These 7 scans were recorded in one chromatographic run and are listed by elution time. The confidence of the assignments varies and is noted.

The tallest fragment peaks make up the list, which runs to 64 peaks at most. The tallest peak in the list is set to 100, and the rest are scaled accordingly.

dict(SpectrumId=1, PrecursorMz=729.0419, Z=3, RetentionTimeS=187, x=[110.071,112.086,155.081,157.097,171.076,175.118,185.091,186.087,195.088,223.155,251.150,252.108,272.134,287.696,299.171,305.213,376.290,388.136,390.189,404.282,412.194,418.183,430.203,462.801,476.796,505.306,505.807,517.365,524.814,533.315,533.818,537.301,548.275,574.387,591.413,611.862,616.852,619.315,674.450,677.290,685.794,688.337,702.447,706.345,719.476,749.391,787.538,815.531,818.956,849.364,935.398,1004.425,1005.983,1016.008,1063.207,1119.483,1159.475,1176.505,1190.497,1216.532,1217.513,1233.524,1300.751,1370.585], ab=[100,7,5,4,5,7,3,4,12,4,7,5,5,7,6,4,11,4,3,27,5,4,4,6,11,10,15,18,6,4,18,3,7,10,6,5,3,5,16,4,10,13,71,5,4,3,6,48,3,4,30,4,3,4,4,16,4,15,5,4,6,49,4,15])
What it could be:
#1 [+304.2071]-VLGQLHGGPSSC[+57.0215]S[-18.0106]ATGTNR | 60%
#2 [+304.2071]-VLGQLHGGPSS[-18.0106]C[+57.0215]SATGTNR | 25%
The fragments leave the site open.
Fragment annotation (top candidate): 110.071 [Imm-H]; 702.447 [b4]; 1233.524 [y13]; 815.531 [b5]; 935.398 [y9]; 404.282 [b1]; 517.365 [b2]; 533.818 [b8++]; 674.450 [a4]; 1119.483 [y11]; 1176.505 [y12]; 1370.585 [y14]; 688.337 [y7]; 195.088 [HG internal]; 476.796 [b6++]; 376.290 [a1]; 685.794 [y14++]; 505.306 [b7++]; 574.387 [b3]; 251.150 [LH internal]; 175.118 [y1]; 112.086 [Imm-R-NH3]; 548.275 [y5]; 299.171 [LGQ internal]; 787.538 [a5]; 524.814 [b8-H2O++]; 252.108 [HGG internal]; 155.081 [GP internal]; 619.315 [y6]; 272.134 [y2-NH3]; 1159.475 [y12-NH3]; 305.213 [tag ion]; 223.155 [LH-CO internal]; 157.097 [PS-CO internal]; 186.087 [GQ internal]; 430.203 [y4-NH3]; 1004.425 [y10-H2O]; 185.091 [PS internal]; 749.391 [b12++]; 616.852 [b10-H2O++]

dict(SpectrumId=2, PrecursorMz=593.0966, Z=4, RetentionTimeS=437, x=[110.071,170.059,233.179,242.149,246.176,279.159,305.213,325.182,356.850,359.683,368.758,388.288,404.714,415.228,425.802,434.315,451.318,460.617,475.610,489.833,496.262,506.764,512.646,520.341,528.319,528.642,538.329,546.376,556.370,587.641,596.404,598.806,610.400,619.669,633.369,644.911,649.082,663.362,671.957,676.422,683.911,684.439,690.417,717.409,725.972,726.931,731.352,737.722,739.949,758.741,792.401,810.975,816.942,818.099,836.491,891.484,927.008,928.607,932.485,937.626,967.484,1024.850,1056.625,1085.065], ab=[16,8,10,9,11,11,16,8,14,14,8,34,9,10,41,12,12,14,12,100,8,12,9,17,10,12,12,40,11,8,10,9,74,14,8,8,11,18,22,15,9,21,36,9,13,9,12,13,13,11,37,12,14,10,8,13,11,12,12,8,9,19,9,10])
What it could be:
#1 [+304.2071]-K[+304.2071]LQIQC[+57.0215]VVEDD[-18.0106]K[+304.2071] | 45%
#2 [+304.2071]-K[+304.2071]LQIQC[+57.0215]VVED[-18.0106]DK[+304.2071] | 45%
The fragments leave the site open.
Fragment annotation (top candidate): 489.833 [b3++]; 610.400 [b5++]; 425.802 [b2++]; 546.376 [b4++]; 792.401 [y4]; 690.417 [b6++]; 663.362 [y3]; 305.213 [tag ion]; 816.942 [y11++]; 891.484 [y5]; 739.949 [b7++]; 451.318 [y1]

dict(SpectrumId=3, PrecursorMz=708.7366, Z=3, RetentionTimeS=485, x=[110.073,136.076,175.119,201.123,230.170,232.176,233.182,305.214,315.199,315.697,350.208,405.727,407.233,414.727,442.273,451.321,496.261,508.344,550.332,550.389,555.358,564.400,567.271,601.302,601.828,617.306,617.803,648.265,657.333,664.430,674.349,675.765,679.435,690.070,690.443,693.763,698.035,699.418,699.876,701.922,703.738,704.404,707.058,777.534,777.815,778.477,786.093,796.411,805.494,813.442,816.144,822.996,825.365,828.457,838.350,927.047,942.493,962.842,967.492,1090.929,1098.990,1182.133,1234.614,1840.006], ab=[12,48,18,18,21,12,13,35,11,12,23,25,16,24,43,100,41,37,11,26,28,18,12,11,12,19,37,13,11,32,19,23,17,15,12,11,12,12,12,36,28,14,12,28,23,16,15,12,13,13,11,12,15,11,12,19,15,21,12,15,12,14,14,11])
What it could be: none found

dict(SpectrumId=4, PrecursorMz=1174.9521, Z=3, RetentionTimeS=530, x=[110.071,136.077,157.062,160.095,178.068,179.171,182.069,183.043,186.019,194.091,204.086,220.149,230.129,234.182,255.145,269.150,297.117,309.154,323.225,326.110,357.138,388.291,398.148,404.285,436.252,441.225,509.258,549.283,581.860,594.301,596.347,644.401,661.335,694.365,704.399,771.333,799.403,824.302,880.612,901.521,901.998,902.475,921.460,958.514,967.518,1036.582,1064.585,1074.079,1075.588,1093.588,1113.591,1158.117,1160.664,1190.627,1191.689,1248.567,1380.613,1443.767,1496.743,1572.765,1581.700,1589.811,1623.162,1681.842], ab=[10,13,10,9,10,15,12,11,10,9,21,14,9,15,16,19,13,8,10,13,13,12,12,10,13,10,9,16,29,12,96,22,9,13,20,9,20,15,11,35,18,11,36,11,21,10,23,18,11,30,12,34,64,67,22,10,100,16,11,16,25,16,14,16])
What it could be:
#1 [+304.2071]-AN[+0.9840]GNPK[+304.2071]PTVQWMVNGEPLQSAPPNPNR | 60%
#2 [+304.2071]-ANGN[+0.9840]PK[+304.2071]PTVQWMVNGEPLQSAPPNPNR | 10%
The fragments leave the site open.
Fragment annotation (top candidate): 596.347 [b6++]; 1190.627 [y11]; 1158.117 [b16-H2O++]; 1093.588 [y10]; 1191.689 [b6]; 644.401 [NPK[+304.2071] internal]; 967.518 [b12++]; 901.998 [b11++]; 1074.079 [b14++]; 1589.811 [y15]; 1572.765 [y15-NH3]; 694.365 [y6]; 958.514 [b12-H2O++]; 309.154 [PPN internal]

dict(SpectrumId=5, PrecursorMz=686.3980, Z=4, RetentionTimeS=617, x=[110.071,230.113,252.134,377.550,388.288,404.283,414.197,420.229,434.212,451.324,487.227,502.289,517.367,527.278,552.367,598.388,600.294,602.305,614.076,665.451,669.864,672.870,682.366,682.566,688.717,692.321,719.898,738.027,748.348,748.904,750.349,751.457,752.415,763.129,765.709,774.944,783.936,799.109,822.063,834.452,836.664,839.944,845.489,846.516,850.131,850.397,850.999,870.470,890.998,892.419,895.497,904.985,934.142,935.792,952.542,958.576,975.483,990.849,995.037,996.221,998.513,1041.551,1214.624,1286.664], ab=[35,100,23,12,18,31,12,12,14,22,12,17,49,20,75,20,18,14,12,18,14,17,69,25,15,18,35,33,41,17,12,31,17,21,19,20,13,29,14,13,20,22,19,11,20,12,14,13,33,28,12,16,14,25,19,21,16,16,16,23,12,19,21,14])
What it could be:
#1 [+304.2071]-LVSNNILHN[+0.9840]QQELPTALTK[+304.2071] | 15%
#2 [+304.2071]-LVSNN[+0.9840]ILHNQQELPTALTK[+304.2071] | 15%
#3 [+304.2071]-LVSN[+0.9840]NILHNQQELPTALTK[+304.2071] | 15%
The fragments leave the site open.
Fragment annotation (top candidate): 552.367 [y2]; 517.367 [b2]; 110.071 [Imm-H]; 719.898 [b10++]; 890.998 [y13-NH3++]; 839.944 [b12-NH3++]; 451.324 [y1]; 665.451 [y3]; 995.037 [b15-H2O++]; 904.985 [b13++]; 834.452 [y12-NH3++]; 783.936 [b11++]

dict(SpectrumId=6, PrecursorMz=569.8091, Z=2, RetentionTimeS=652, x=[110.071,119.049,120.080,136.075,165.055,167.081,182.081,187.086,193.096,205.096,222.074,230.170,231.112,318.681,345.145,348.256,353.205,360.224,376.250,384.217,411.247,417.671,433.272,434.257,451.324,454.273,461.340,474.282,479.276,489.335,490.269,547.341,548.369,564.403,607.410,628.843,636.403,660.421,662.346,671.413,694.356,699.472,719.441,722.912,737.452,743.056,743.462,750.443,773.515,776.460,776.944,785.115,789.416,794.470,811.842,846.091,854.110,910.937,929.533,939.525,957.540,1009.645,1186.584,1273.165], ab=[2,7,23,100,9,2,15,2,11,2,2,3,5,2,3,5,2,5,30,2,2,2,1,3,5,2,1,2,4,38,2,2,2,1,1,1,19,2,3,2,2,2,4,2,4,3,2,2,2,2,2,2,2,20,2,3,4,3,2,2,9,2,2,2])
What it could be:
#1 [+304.2071]-AIFTGYY | 99%
Fragment annotation: 136.075 [Imm-Y]; 489.335 [b2]; 376.250 [b1]; 120.080 [Imm-F]; 794.470 [b5]; 636.403 [b3]; 182.081 [y1]; 957.540 [b6]; 348.256 [a1]; 719.441 [b4-H2O]; 737.452 [b4]; 345.145 [y2]; 939.525 [b6-H2O]; 776.460 [b5-H2O]; 461.340 [a2]

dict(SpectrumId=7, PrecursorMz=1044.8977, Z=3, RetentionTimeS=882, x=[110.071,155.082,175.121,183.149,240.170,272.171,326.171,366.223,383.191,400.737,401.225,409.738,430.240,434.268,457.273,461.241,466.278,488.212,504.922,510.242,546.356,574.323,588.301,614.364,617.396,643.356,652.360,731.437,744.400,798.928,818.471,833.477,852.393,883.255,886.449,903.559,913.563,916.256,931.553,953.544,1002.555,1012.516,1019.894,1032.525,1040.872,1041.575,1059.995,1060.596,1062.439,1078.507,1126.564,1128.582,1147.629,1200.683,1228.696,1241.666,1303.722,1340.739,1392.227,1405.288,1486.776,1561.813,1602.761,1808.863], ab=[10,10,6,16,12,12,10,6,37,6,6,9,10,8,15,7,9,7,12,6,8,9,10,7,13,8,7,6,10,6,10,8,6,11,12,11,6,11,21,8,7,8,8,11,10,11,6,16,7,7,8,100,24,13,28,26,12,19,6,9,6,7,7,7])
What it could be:
#1 [+304.2071]-QLANSLESVGPIDYVLPSC[+57.0215]GIIASAPR selected as M+1 | 98%
Fragment annotation: 1128.582 [y11]; 383.191 [GPID internal]; 1228.696 [b9-H2O]; 1241.666 [y12]; 1147.629 [b8]; 931.553 [b6]; 1340.739 [y13]; 1060.596 [b7]; 617.396 [b3]; 272.171 [y2]; 1303.722 [b10]; 903.559 [a6]; 155.082 [GP internal]; 326.171 [PID internal]; 818.471 [b5]; 588.301 [PIDYV internal]; 430.240 [y4]; 546.356 [b2]; 614.364 [y6]; 175.121 [y1]; 731.437 [b4]; 1486.776 [y14-NH3]

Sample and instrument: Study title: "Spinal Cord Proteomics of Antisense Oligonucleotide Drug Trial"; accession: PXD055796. The sample under study is from Homo sapiens. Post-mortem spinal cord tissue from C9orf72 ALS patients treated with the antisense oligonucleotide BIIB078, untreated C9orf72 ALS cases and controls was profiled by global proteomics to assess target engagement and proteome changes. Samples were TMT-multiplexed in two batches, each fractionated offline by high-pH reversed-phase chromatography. Digestion of the proteins employed trypsin. The measurements used Orbitrap Astral as the mass spectrometer and HCD for fragmentation.